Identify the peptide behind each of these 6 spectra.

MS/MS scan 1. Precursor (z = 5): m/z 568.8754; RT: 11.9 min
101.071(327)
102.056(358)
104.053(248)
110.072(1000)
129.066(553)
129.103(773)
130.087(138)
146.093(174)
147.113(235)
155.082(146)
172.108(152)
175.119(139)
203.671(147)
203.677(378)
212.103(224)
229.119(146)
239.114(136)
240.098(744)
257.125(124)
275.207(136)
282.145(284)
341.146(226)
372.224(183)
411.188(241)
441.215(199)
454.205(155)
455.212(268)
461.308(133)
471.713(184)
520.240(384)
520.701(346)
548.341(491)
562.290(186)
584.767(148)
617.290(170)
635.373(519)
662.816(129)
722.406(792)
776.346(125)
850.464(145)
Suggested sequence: EQSKQAVEMKNDKSEEEQSSSSVKK
Confidence: fairly confident, 90%
Other contenders: none
Error: -3.5 ppm
Order not fixed by the main ion series: E1-K13, S14-E17, S22-V23
Identified fragments:
101.071 Imm-Q
102.056 a1
104.053 Imm-M
129.103 y1-H2O
130.087 y1-NH3
147.113 y1
240.098 b2-H2O
275.207 y2
461.308 y4
548.341 y5
635.373 y6
662.816 y12^2
722.406 y7
850.464 y8

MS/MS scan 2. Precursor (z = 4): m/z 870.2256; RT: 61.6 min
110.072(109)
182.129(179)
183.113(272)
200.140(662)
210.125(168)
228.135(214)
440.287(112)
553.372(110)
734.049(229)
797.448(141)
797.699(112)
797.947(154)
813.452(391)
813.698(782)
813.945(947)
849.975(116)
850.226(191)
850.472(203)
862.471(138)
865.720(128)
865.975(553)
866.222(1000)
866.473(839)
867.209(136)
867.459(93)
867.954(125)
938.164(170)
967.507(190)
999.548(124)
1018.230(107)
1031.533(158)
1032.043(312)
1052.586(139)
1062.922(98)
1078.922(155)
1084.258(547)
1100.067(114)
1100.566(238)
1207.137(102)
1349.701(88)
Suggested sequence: QVPTLKIDGITIHQSLAIIEYLEEM[+15.9949]RPTPR
Confidence: fairly confident, 90%
Other contenders: none
Error: +0.9 ppm
Order not fixed by the main ion series: Q1-V2, P3-T4, L5-I7, D8-I10, T11-I12, S15-L16, A17-R30
Identified fragments:
110.072 Imm-H
200.140 a2
210.125 b2-H2O
228.135 b2
440.287 internal PTLK
553.372 internal PTLKI
865.720 prec-H2O^4
865.975 prec-NH3^4
866.222 prec-NH3^4+i
866.473 prec-NH3^4+2i
867.459 y14^2
867.954 y14^2+i
967.507 y16^2
1018.230 y26^3
1031.533 y17^2
1032.043 y17^2+i
1084.258 y28^3
1100.067 y18^2
1100.566 y18^2+i
1207.137 y20^2
1349.701 y23^2

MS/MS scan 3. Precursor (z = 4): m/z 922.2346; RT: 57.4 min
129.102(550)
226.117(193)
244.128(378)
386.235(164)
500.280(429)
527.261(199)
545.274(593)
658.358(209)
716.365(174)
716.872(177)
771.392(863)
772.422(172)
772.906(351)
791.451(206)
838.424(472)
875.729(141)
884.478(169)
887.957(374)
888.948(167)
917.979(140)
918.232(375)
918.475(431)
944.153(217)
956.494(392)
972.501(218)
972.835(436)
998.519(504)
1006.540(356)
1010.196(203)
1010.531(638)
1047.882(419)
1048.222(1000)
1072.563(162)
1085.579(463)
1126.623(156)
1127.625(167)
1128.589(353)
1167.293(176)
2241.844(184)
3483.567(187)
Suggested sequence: GMDKILLSSGRDASLMVTNDGATILKNIGVDNPAAK
Confidence: fairly confident, 90%
Other contenders: none
Error: -2.3 ppm
Order not fixed by the main ion series: G1-K4, L7-S14, T18-D20, G21-L25, G29-D31, P33-K36
Identified fragments:
129.102 y1-H2O
244.128 internal DK
386.235 y4
500.280 y5
527.261 b5-H2O
545.274 b5
658.358 b6
716.365 b14^2
716.872 b14^2+i
771.392 y8
772.906 b15^2
791.451 y16^2
838.424 b16^2
884.478 y9
887.957 b17^2
917.979 prec-NH3^4
918.232 prec-NH3^4+i
918.475 prec-NH3^4+2i
956.494 y19^2
972.501 b28^3
972.835 b28^3+i
998.519 y10
1010.196 y30^3
1010.531 y30^3+i
1047.882 y31^3
1048.222 y31^3+i
1085.579 y32^3
1126.623 y11
1127.625 y11+i

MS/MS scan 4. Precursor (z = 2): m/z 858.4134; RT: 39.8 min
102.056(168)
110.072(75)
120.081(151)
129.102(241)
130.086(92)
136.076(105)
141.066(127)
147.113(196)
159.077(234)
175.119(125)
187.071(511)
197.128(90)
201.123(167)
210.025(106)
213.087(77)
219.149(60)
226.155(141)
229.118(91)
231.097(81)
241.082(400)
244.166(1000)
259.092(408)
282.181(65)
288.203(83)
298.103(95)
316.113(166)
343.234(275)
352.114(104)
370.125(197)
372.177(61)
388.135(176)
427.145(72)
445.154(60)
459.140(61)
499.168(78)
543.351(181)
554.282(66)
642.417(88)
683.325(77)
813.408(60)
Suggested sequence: GEEEEEEELVTVVPK
Confidence: confident, 99%
Other contenders: none
Error: -1.5 ppm
Order not fixed by the main ion series: G1-E2, E5-L9, T11-V12
Identified fragments:
102.056 Imm-E
129.102 y1-H2O
130.086 y1-NH3
147.113 y1
159.077 a2
187.071 b2
197.128 internal VP
201.123 internal VT
226.155 y2-H2O
231.097 internal EE-CO
241.082 internal EE-H2O
244.166 y2
259.092 internal EE
298.103 b3-H2O
316.113 b3
343.234 y3
370.125 internal EEE-H2O
372.177 internal EEL
388.135 internal EEE
427.145 b4-H2O
445.154 b4
543.351 y5
642.417 y6

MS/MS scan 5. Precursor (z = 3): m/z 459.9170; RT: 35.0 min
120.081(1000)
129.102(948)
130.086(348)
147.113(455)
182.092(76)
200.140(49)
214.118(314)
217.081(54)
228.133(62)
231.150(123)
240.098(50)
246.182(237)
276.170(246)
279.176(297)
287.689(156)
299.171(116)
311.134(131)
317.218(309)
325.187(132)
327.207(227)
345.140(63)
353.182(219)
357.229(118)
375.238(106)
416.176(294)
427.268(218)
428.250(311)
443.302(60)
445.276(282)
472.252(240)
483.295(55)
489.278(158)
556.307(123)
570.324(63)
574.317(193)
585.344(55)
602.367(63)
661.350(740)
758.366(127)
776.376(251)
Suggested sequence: FKVNLDSEQAVK
Confidence: confident, 99%
Other contenders: none
Error: -0.6 ppm
Order not fixed by the main ion series: F1-K2
Identified fragments:
120.081 Imm-F
129.102 y1-H2O
130.086 y1-NH3
147.113 y1
200.140 internal NL-CO
214.118 internal VN
217.081 internal SE
228.133 internal NL
246.182 y2
276.170 b2
299.171 internal QAV
317.218 y3
345.140 internal SEQ
357.229 b3-H2O
375.238 b3
416.176 internal SEQA
427.268 y4-H2O
428.250 y4-NH3
445.276 y4
472.252 b4-NH3
489.278 b4
556.307 y5-H2O
574.317 y5
585.344 b5-NH3
602.367 b5
661.350 y6
758.366 y7-H2O
776.376 y7

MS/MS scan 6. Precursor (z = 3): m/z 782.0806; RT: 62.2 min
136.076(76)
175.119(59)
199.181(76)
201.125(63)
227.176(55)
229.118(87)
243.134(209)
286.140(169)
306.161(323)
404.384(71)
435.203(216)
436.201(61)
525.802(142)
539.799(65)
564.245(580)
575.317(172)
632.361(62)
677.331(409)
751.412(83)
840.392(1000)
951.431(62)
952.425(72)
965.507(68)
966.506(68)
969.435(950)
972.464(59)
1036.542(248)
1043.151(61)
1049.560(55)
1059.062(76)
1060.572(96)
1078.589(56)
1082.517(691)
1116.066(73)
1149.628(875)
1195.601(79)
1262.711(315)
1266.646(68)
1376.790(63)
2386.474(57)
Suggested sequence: IDGITIHQSLAIIEYLEEMR
Confidence: confident, 99%
Other contenders: none
Error: +2.4 ppm
Order not fixed by the main ion series: I4-S9
Identified fragments:
136.076 Imm-Y
175.119 y1
199.181 internal II-CO
201.125 a2
227.176 internal II
229.118 b2
243.134 internal IE
286.140 b3
306.161 y2
435.203 y3
539.799 b10^2
564.245 y4
575.317 b11^2
677.331 y5
840.392 y6
951.431 y7-H2O
965.507 b9
966.506 b9+i
969.435 y7
1049.560 y18-H2O^2
1060.572 b10-H2O
1078.589 b10
1082.517 y8
1116.066 y19^2
1149.628 b11
1195.601 y9
1262.711 b12
1266.646 y10

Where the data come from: Species of origin: Homo sapiens. The proteins underwent trypsin digestion. Peptides were fragmented with HCD.